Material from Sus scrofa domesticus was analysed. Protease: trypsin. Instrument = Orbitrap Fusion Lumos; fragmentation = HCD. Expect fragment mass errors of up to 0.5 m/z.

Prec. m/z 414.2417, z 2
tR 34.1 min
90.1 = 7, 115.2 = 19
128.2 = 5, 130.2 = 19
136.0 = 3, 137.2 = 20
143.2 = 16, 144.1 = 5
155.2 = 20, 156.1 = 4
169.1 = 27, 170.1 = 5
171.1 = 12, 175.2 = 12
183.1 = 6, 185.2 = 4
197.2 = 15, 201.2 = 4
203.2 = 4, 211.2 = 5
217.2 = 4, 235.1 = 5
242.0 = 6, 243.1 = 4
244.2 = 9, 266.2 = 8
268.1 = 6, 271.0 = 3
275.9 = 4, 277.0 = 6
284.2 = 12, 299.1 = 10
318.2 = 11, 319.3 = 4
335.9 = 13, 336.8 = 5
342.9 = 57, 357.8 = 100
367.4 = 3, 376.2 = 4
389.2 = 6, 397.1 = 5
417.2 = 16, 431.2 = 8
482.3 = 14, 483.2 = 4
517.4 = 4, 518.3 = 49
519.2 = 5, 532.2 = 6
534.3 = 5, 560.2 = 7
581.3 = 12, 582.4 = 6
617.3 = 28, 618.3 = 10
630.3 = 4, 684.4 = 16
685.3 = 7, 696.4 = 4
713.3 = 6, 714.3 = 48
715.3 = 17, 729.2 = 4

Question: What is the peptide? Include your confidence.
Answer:
1) IPVSFEK[Label:13C(6)15N(2)] (secure)

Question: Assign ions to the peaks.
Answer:
* 137.2 = y1-H2O
* 155.2 = y1
* 183.1 = a2
* 211.2 = b2
* 266.2 = y2-H2O
* 284.2 = y2
* 357.8 = y6²⁺
* 431.2 = y3
* 518.3 = y4
* 519.2 = y4 iso1
* 617.3 = y5
* 618.3 = y5 iso1
* 696.4 = y6-H2O
* 714.3 = y6
* 715.3 = y6 iso1

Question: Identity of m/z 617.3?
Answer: For m/z 617.3, the assignment is y5: the last 5 residues (VSFEK), charge 1+.

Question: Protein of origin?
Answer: Apolipoprotein D (APOD, A0A8D1GD54), residues 90 to 96.